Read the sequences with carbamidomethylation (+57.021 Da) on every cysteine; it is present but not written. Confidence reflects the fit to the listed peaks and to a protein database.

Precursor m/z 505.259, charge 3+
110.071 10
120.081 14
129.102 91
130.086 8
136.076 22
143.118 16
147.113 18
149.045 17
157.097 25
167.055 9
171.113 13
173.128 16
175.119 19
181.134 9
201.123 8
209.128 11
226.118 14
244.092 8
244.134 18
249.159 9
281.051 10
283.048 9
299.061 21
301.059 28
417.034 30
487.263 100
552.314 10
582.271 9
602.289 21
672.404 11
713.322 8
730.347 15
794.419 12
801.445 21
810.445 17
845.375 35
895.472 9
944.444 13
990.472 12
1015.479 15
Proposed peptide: GVGSVVAVDQDPNTR
ID confidence: near certain, 99%
Mods: none
Matched intensity: 53%
Bonds covered: 8 of 14
Marked peaks: y4 (487.263) | a2 (129.102) | y7 (845.375) | b2 (157.097) | y5 (602.289) | y1 (175.119) | y4(2+) (244.134) | int(VA-CO) (143.118) | y6 (730.347) | y9 (1015.479) | int(VA) (171.113) | y8 (944.444) | b7-H2O (552.314) | int(DQ) (244.092) | y6-NH3 (713.322)

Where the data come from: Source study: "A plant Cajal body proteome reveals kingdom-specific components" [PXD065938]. Sample origin: Nicotiana benthamiana. Sample conditions: material: leaf nuclear fractions and isolated Cajal bodies; extract: fluorescence-activated sorted nuclei and particles, crosslink reversed; method: label-free, Orbitrap Exploris 480, top20 HCD; pooled peak list. Digestion was done with trypsin. Fragment m/z values are singly charged equivalents where a charge could be assigned, and as recorded otherwise.